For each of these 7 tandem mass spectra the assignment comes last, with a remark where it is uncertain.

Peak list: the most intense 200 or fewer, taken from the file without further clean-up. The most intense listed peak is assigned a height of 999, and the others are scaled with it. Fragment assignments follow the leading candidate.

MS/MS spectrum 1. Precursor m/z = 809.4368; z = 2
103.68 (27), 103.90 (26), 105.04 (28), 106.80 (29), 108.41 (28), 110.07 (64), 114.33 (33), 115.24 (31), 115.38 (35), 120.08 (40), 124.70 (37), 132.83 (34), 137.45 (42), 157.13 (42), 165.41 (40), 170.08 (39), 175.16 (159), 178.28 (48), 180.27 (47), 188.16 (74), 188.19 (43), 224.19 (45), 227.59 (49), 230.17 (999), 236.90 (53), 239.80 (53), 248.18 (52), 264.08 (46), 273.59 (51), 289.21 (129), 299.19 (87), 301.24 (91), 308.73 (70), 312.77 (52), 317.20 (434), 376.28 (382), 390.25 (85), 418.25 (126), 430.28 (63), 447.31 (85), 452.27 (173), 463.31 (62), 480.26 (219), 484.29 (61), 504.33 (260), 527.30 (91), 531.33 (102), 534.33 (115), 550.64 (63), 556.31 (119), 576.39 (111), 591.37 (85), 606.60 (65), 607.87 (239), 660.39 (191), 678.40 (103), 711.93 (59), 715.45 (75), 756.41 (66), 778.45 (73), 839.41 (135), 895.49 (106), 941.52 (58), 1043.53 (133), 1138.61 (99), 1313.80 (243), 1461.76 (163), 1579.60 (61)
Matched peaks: y1 +K[TMT6plex] (376.28), y2 +A (447.31), y3 +G (504.33), y8 (1138.61), b1 +[TMT6plex]-S (317.20), b2 +Y (480.26), b5 +PFD (839.41), y2-17 (430.28), a1 (289.21), a2 (452.27), F immonium (120.08), tag ion (230.17)
Rank 1: [TMT6plex]-SYPFDFQGAK[TMT6plex] (medium)
Neutral mass: 1616.859 Da

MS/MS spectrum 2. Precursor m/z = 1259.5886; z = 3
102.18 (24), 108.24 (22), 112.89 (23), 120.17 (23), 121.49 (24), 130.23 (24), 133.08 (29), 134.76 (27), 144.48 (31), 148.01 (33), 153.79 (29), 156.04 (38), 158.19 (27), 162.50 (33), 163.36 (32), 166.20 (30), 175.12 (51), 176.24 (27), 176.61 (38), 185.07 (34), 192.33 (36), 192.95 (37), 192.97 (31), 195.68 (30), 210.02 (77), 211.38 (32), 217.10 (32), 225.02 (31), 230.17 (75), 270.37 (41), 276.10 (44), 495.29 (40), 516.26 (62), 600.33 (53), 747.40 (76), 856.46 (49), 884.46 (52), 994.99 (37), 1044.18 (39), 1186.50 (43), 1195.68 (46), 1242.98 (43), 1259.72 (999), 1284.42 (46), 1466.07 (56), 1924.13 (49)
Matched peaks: -
Rank 1: none found
Neutral mass: 3775.744 Da

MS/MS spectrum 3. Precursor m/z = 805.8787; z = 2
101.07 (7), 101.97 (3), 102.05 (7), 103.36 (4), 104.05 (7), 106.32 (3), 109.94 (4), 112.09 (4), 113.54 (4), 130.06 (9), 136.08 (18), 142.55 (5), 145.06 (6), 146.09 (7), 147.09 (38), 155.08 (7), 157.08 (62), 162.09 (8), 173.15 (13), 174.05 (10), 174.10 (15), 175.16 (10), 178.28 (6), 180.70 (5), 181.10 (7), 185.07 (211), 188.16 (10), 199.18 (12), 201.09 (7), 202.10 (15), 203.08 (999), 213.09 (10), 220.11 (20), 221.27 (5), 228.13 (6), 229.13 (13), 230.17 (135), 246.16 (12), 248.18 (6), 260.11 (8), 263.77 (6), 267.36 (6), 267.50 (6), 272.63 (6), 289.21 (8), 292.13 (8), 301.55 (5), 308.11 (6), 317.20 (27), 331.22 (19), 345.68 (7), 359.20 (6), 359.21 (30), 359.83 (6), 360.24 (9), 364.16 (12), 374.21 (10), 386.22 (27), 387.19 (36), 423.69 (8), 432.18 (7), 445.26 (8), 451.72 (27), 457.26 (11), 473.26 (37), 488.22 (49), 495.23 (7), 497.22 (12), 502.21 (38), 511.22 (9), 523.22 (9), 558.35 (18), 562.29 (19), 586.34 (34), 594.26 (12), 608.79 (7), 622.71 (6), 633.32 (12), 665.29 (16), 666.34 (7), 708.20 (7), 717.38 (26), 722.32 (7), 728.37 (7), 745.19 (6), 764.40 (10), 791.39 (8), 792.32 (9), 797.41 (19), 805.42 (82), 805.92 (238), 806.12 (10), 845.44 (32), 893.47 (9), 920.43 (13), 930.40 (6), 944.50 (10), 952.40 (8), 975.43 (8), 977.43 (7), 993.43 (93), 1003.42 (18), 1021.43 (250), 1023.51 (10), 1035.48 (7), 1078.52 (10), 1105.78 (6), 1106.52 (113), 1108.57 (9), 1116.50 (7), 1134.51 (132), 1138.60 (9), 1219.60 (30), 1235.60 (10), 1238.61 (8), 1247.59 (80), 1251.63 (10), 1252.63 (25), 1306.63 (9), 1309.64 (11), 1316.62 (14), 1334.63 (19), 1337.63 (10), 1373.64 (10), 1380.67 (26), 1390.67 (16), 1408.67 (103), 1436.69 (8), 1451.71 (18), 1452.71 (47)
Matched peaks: -
Rank 1: no reliable match
Neutral mass: 1609.743 Da

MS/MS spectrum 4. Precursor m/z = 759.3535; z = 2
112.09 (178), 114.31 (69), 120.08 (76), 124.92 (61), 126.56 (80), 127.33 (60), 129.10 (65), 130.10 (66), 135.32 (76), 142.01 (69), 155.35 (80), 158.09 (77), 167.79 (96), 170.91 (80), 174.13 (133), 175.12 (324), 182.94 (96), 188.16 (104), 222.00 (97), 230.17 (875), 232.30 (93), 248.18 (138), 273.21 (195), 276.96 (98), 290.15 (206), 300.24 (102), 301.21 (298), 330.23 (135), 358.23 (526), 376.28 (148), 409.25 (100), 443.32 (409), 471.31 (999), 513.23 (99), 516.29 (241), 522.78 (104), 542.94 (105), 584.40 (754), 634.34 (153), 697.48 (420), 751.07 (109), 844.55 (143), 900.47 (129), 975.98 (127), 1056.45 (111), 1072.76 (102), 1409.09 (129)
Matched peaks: -
Rank 1: not identified
Neutral mass: 1516.692 Da

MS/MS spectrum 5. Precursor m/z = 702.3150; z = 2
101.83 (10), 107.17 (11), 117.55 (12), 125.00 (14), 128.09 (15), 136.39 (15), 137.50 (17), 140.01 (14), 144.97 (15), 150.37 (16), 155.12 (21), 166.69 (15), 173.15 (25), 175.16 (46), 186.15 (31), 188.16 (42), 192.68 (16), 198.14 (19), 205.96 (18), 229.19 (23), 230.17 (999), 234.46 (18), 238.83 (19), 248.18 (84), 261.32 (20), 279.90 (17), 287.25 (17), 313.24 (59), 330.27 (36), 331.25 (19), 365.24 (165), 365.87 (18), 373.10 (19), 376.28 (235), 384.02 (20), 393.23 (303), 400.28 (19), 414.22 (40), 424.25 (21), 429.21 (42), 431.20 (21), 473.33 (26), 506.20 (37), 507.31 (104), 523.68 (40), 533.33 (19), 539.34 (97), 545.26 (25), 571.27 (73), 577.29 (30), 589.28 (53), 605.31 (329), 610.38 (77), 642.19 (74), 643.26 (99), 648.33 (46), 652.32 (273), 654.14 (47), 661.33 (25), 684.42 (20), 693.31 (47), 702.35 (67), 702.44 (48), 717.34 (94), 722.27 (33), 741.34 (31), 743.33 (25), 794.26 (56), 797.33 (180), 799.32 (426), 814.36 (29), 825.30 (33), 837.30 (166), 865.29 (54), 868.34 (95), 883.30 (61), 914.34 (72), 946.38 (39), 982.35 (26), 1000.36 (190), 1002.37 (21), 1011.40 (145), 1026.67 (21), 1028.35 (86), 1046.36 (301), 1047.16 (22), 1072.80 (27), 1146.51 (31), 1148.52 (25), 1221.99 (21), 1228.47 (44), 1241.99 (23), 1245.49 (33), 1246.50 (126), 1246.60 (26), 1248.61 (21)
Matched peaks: -
Rank 1: not identified
Neutral mass: 1402.615 Da

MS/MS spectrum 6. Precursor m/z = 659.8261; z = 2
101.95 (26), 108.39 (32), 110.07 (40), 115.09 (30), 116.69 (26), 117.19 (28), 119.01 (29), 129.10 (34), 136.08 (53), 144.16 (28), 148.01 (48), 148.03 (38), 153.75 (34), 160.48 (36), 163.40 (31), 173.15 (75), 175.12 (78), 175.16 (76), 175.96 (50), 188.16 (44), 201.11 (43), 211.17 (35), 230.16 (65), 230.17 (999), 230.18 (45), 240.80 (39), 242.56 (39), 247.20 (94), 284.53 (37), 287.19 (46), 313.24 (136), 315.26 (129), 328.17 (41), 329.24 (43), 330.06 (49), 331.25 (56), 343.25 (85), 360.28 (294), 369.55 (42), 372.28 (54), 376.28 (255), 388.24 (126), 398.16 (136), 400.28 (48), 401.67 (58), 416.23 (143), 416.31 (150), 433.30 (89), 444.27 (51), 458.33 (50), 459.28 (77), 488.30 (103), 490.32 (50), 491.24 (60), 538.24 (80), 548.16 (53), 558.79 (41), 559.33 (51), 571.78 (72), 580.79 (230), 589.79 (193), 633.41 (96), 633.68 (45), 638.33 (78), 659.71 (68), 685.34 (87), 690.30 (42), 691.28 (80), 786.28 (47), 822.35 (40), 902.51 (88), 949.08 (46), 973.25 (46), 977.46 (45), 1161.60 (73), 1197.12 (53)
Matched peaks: -
Rank 1: not identified
Neutral mass: 1317.638 Da

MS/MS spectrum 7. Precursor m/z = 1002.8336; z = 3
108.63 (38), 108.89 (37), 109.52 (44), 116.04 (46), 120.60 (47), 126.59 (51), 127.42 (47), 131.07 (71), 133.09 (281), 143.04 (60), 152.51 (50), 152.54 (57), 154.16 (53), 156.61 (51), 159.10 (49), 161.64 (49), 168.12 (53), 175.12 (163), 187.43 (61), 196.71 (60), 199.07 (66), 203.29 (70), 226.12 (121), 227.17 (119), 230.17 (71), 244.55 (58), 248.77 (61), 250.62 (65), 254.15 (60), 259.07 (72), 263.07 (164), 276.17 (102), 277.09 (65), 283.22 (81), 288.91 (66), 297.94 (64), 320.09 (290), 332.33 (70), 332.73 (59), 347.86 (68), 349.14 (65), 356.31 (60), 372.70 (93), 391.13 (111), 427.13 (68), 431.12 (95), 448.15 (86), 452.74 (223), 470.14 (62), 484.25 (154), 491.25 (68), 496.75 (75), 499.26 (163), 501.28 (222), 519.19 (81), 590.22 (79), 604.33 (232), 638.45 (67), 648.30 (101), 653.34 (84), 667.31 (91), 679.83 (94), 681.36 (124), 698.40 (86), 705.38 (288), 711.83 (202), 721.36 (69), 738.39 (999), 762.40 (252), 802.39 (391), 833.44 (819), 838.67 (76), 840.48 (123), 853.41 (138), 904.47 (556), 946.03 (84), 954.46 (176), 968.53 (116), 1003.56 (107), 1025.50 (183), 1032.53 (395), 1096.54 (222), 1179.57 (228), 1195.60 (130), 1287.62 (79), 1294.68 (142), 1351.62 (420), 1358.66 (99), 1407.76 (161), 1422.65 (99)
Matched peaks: -
Rank 1: no confident match
Neutral mass: 3005.479 Da

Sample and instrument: The specimen is from Mus musculus. Ex vivo enhanced RNA interactome capture (eRIC) was used to define the RNA-bound proteomes of mouse brain, kidney and liver, comparing UV-crosslinked organ cryosections with non-crosslinked controls and with the total proteome input. Proteins were subjected to digestion with trypsin. The data come from Orbitrap Fusion Lumos.